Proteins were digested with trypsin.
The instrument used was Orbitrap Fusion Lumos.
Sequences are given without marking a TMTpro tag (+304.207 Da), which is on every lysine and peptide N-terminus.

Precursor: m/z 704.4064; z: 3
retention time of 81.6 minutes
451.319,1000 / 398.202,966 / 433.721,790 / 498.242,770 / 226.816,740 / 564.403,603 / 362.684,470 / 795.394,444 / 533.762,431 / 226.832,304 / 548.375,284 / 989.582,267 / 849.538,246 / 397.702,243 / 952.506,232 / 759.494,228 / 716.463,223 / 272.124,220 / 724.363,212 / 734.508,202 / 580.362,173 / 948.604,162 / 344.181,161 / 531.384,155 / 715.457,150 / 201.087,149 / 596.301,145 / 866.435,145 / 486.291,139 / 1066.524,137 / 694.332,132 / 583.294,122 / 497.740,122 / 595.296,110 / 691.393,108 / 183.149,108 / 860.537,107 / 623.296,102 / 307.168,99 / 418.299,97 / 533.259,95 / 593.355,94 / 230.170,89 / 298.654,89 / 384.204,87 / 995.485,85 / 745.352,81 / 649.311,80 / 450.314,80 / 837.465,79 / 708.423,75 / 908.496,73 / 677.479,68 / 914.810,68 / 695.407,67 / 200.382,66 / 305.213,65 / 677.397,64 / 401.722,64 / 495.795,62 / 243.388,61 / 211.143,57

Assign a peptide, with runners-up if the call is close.
ILLDTELTAEQEK
Estimated confidence: 99%

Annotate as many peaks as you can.
tag ion 305.213
b1 418.299
y1 451.319
b2 531.384
y2 580.362
y3-NH3 691.393
y3 708.423
b4 759.494
y4 837.465
b5 860.537
y5 908.496
b6 989.582

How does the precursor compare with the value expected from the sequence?
Calc. m/z 704.4079, error -2.1 ppm.

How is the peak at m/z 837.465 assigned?
The signal at m/z 837.465 is annotated y4: the last 4 residues (EQEK), charge 1+.